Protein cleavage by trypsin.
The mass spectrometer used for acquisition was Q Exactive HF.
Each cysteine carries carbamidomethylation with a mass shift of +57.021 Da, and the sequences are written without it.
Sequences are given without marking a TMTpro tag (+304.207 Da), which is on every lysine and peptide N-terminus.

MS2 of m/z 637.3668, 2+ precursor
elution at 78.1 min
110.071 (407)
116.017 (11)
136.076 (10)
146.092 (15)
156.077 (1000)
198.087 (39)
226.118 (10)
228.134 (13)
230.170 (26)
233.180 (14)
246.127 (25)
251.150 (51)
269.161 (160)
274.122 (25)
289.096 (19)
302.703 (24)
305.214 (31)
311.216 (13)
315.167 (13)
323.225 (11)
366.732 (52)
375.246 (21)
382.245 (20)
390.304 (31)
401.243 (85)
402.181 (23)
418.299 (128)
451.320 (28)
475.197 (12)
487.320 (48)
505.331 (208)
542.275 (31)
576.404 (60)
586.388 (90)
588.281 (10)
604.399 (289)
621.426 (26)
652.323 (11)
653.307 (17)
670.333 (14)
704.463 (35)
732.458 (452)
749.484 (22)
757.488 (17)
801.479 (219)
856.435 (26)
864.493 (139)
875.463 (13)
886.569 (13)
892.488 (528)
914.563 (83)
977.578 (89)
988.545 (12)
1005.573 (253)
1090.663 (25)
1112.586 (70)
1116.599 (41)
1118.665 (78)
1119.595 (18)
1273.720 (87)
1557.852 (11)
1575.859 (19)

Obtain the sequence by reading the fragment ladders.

Neutral precursor mass: 1272.719 Da, from m/z 637.3668 at charge 2+.

The y ladder begins at 19.018 (water plus a proton) and is read from the C-terminus:
y1 156.077: +137.059 = H
y2 269.161: +113.084 = L/I
y3 382.245: +113.084 = L/I
y4 542.275: +160.030 = C(+57.02)
y5 670.333: +128.058 = Q
y7 856.435: +186.102 = perhaps S + V (order unknown)
MH+ minus the last y ion: 417.29 = L/I with the terminal +304.21

b ions in order from the N-terminus, measured from a proton (1.007):
b1 418.299: +417.292 = L/I with the terminal +304.21
b2 505.331: +87.032 = S
b3 604.399: +99.068 = V
b4 732.458: +128.059 = Q
b5 892.488: +160.030 = C(+57.02)
b6 1005.573: +113.085 = L/I
b7 1118.665: +113.092 = L/I
The whole peptide (MH+ - H2O) lies 137.05 above the last b ion, matching H

Sequence matched: LSVQCLLH (theoretical mass 1272.718 Da). These steps cannot tell L from I.

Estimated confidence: 99%
Explained peaks: 110.071 -> immonium H | 156.077 -> y1 | 228.134 -> internal VQ | 246.127 -> internal CL-CO | 251.150 -> y2-H2O | 269.161 -> y2 | 274.122 -> internal CL | 289.096 -> internal QC | 305.214 -> cleaved tag | 315.167 -> internal SVQ | 382.245 -> y3 | 390.304 -> a1 | 402.181 -> internal QCL | 418.299 -> b1 | 475.197 -> internal SVQC | 487.320 -> b2-H2O | 505.331 -> b2 | 542.275 -> y4 | 576.404 -> a3 | 586.388 -> b3-H2O | 604.399 -> b3 | 653.307 -> y5-NH3 | 670.333 -> y5 | 704.463 -> a4 | 732.458 -> b4 | 856.435 -> y7 | 864.493 -> a5 | 875.463 -> b5-NH3 | 892.488 -> b5 | 977.578 -> a6 | 988.545 -> b6-NH3 | 1005.573 -> b6 | 1090.663 -> a7 | 1118.665 -> b7 | 1273.720 -> parent